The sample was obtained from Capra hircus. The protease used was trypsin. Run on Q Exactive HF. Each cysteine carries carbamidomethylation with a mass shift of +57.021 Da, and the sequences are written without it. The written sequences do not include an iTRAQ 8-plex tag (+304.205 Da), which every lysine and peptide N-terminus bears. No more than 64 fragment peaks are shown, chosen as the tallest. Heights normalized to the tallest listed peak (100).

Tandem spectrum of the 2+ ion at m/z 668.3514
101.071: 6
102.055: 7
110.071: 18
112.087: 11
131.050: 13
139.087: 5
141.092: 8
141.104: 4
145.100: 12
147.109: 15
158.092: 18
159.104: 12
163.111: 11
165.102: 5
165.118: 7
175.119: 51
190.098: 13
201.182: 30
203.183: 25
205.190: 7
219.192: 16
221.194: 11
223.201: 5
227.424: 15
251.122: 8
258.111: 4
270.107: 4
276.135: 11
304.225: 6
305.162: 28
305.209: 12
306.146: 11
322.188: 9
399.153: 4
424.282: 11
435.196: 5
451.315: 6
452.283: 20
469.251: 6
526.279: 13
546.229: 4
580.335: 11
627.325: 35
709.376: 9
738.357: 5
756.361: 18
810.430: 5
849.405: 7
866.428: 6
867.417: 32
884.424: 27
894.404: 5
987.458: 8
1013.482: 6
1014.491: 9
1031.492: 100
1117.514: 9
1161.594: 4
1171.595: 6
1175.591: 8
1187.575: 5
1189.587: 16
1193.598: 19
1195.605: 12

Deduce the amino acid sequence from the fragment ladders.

In neutral form, the 2+ precursor at m/z 668.3514 has a mass of 1334.688 Da.

y series, C-terminal end first, starting from the mass of water plus a proton (19.018):
y1 175.119: +156.101 = R
y2 322.188: +147.069 = F
y3 469.251: +147.063 = F
y4 526.279: +57.028 = G
y5 627.325: +101.046 = T
y6 756.361: +129.036 = E
y7 884.424: +128.063 = Q
MH+ - last y ion: 451.27 = F with the terminal +304.21

Here is the b series, read from the N-terminus and starting from a proton (1.007):
b1 452.283: +451.276 = F with the terminal +304.21
b2 580.335: +128.052 = Q
b3 709.376: +129.041 = E
b4 810.430: +101.054 = T
b 1161.594: +351.164 = an open gap
From the last b ion to the whole peptide (MH+ - H2O): 156.09 = R

The peptide in the match is FQETGFFR, at 1334.693 Da by calculation.

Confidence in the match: high
Ion assignments: 175.119 -> y1+; 627.325 -> y5+; 867.417 -> y7-NH3+; 305.162 -> y2-NH3+; 884.424 -> y7+; 452.283 -> b1+; 756.361 -> y6+; 158.092 -> y1-NH3+; 526.279 -> y4+; 112.087 -> imm(R-NH3); 306.146 -> internal TGF; 580.335 -> b2+; 424.282 -> a1+; 322.188 -> y2+; 709.376 -> b3+; 102.055 -> imm(E); 101.071 -> imm(Q); 866.428 -> y7-H2O+; 469.251 -> y3+; 738.357 -> y6-H2O+; 810.430 -> b4+; 1161.594 -> b7+